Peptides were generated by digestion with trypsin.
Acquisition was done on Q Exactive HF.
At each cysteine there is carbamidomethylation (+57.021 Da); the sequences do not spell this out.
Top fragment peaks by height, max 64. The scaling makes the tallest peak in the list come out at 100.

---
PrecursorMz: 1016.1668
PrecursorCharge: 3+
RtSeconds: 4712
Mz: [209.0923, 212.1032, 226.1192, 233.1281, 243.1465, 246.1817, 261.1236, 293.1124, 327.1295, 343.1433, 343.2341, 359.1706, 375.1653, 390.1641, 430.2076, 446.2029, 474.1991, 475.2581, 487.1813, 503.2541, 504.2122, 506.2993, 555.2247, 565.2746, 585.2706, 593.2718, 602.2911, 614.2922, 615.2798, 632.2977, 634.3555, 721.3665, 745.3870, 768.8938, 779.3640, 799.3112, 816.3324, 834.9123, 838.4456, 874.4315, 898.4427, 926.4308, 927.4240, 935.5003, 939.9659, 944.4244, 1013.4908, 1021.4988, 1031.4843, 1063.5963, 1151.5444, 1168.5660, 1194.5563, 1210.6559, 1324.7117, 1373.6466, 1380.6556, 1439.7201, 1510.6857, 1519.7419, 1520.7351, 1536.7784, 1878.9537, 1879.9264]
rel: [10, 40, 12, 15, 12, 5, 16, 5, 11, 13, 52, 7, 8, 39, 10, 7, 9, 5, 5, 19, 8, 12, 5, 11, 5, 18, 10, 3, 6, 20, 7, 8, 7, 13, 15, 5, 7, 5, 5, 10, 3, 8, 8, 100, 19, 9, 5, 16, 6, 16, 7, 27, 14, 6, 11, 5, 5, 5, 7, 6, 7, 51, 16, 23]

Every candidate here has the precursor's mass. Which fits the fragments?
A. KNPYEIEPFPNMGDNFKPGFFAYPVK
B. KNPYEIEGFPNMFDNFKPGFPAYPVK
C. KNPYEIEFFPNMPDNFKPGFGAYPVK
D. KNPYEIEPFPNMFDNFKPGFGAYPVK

C.

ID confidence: 0.99
Marked peaks: 246.1817 = y2, 343.2341 = y3, 506.2993 = y4, 634.3555 = y6, 838.4456 = y8, 935.5003 = y9, 1063.5963 = y10, 1210.6559 = y11, 1324.7117 = y12, 1439.7201 = y13, 1536.7784 = y14, 768.8938 = y14(2+), 1878.9537 = y17, 939.9659 = y17(2+), 1013.4908 = y18(2+), 1151.5444 = y20(2+), 243.1465 = b2, 503.2541 = b4, 632.2977 = b5, 745.3870 = b6, 874.4315 = b7, 1021.4988 = b8, 1168.5660 = b9, 1510.6857 = b12, 1519.7419 = y14-NH3, 226.1192 = b2-NH3, 614.2922 = b5-H2O, 615.2798 = b5-NH3, 212.1032 = int(NP), 233.1281 = int(PY-CO), 261.1236 = int(PY), 293.1124 = int(YE), 327.1295 = int(PDN), 343.1433 = int(PNM), 359.1706 = int(FPN), 375.1653 = int(NPY), 390.1641 = int(PYE), 430.2076 = int(PGFGA), 474.1991 = int(PDNF), 504.2122 = int(NPYE), 555.2247 = int(PNMPD), 593.2718 = int(PGFGAY), 602.2911 = int(PDNFK), 779.3640 = int(PYEIEF), 1520.7351 = y14-NH3 13C